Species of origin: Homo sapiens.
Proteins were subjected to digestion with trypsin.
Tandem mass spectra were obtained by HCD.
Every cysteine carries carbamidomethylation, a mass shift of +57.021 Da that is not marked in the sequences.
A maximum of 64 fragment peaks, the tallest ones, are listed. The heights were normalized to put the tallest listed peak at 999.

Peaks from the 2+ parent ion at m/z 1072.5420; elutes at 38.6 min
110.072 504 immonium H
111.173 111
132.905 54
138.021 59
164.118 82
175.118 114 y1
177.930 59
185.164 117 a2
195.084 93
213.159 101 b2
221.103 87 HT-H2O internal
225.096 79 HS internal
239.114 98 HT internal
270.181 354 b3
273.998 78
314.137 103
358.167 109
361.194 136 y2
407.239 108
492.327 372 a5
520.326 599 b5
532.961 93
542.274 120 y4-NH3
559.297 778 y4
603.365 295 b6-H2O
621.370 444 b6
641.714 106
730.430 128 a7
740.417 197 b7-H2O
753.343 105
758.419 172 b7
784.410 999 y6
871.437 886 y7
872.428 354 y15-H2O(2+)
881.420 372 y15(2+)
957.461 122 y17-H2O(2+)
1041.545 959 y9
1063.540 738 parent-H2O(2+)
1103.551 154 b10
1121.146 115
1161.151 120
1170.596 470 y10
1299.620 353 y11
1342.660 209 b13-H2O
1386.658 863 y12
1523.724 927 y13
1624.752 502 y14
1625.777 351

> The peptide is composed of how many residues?
Number of residues: 19.

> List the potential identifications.
VLGLHTHSEEGLSPQPTWR, 99%

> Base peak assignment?
The ion y6 accounts for m/z 784.410: the last 6 residues (PQPTWR), charge 1+.

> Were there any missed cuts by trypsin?
No.

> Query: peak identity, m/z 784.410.
m/z: 784.410 | Ion: y6 | Description: the last 6 residues (PQPTWR), charge 1+